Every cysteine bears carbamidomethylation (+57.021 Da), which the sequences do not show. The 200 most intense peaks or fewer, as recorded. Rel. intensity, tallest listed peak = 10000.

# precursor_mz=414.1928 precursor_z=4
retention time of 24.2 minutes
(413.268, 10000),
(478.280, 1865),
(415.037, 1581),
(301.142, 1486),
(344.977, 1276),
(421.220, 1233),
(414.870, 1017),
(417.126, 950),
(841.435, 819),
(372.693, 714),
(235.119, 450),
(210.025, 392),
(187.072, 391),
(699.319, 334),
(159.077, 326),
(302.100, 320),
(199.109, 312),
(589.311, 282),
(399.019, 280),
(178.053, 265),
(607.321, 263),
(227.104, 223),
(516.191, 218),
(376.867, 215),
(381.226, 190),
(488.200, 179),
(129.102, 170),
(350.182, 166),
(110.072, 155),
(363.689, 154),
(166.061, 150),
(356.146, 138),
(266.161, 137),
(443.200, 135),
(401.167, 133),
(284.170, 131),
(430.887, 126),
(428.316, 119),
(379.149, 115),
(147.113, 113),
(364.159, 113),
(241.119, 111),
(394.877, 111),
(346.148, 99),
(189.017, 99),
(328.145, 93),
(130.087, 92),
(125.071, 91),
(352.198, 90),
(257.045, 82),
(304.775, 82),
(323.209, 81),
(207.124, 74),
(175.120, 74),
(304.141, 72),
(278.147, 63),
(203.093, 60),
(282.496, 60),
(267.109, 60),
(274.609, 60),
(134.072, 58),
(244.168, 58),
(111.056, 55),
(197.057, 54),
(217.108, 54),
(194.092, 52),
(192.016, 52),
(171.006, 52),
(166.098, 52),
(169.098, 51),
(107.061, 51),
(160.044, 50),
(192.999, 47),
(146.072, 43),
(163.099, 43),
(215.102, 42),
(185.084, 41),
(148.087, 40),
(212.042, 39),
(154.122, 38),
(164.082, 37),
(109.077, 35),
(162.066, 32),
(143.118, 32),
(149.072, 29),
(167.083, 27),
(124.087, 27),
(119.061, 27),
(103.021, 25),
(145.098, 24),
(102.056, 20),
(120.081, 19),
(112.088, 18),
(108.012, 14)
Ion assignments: y4 (478.280), y7++ (421.220), b4 (417.126), y7 (841.435), y6++ (372.693), int(PH) (235.119), b2 (187.072), a2 (159.077), b3 (302.100), int(PE-CO) (199.109), y5-H2O (589.311), y5 (607.321), int(PE) (227.104), b5 (516.191), y3 (381.226), a5 (488.200), y1-H2O (129.102), immonium H (110.072), y6-H2O++ (363.689), y2-H2O (266.161), int(ADDV) (401.167), y2 (284.170), y1 (147.113), y1-NH3 (130.087), int(PH-CO) (207.124), int(HE) (267.109), int(AP) (169.098), int(DV) (215.102), immonium E (102.056)
Suggested sequence: DADDVAPEPHEPPHK - very high, 99%
PTMs: none
Formula: C71H104N20O26
Theoretical neutral mass: 1652.7431 Da
Error: -0.6 ppm
Intensity explained: 33%
Cleavages seen: 11 of 14
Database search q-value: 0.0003
Source protein: ELMO domain-containing protein (CHLRE_12g557252v5, A0A2K3D5R4)
Stretches of unproven order: D1-A2, A6-E8

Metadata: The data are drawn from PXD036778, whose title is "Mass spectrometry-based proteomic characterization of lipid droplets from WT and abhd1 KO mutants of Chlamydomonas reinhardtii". Sample origin: Chlamydomonas reinhardtii. Experimental condition: material: isolated lipid droplets; treatment: nitrogen starvation; genotype: abhd1-1 knockout. Peptides were generated by digestion with trypsin. Spectra from Q Exactive HF.